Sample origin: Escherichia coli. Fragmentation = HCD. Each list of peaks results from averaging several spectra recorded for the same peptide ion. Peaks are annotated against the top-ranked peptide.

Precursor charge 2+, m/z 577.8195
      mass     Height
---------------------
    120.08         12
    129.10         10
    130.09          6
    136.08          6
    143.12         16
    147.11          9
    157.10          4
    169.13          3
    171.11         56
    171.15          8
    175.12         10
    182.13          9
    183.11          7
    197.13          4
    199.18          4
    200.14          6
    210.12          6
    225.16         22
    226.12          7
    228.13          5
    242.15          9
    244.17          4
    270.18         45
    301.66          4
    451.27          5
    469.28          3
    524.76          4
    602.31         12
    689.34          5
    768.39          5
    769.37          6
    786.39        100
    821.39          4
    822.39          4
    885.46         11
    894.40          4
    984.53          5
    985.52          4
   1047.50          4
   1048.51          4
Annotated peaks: y1 +R at 175.12; y5 at 602.31; y5++ at 301.66; y6 +S at 689.34; y7 +P at 786.39; y8 +V at 885.46; y9 +V at 984.53; b2 +VA at 171.11; b3 +V at 270.18; y7-H2O at 768.39; a2 at 143.12; int. VP-CO at 169.13; int. VP at 197.13; y9 iso1 at 985.52
Possible sequences:
- VAVVPSPSWGR, probability 99%
Formula: C53H83N15O14
Monoisotopic mass: 1153.6244 Da
Explained intensity: 62%
Bonds covered: 6 of 10
From protein: Oligopeptidase A (prlC, P27298)
Protein positions: 584-594
Taxon: Escherichia coli
Order not shown by the fragments: V1-A2, P7-G10